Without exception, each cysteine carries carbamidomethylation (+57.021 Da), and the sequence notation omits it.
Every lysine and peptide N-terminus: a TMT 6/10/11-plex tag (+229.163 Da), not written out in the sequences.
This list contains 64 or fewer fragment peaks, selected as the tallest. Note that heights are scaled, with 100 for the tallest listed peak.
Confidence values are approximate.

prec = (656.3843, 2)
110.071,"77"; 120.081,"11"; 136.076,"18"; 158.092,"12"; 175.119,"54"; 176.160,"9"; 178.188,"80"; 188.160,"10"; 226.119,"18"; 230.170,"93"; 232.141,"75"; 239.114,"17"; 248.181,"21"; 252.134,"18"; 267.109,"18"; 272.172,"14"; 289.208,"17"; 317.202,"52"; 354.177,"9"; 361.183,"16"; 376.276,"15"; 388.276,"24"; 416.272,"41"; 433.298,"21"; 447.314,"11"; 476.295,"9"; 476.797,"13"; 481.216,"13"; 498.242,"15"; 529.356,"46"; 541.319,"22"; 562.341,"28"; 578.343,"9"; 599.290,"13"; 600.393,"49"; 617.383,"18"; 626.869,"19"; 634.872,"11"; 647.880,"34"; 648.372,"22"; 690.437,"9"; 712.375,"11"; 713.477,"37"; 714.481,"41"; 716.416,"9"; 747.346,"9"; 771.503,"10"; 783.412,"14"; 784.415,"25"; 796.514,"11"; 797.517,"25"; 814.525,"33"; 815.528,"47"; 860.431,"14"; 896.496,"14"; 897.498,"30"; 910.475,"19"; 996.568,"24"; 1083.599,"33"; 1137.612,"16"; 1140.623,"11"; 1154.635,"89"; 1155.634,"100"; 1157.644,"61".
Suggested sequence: SVLALTHEGR - confident
Modifications: only the fixed ones
Elemental formula: C54[13C]4H99N16[15N]O17
Precursor error: +2.4 ppm
Share of listed intensity explained: 41%
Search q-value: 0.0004
Protein: Prostaglandin F2 receptor negative regulator (PTGFRN, Q9P2B2)
Stretches of unproven order: none
Identified fragments:
230.170 tag ion
110.071 immonium H
232.141 y2
175.119 y1
317.202 b1
600.393 b4
529.356 b3
416.272 b2
713.477 b5
814.525 b6
388.276 a2
289.208 a1
361.183 y3
498.242 y4
896.496 y8
783.412 y7
599.290 y5
481.216 y4-NH3
158.092 y1-NH3
796.514 b6-H2O
712.375 y6
476.295 b7(2+)

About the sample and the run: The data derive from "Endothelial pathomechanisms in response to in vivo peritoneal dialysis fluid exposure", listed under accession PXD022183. The specimen is from Homo sapiens. Proteins were proteolysed with trypsin. Spectra were acquired by HCD fragmentation; the instrument was Q Exactive.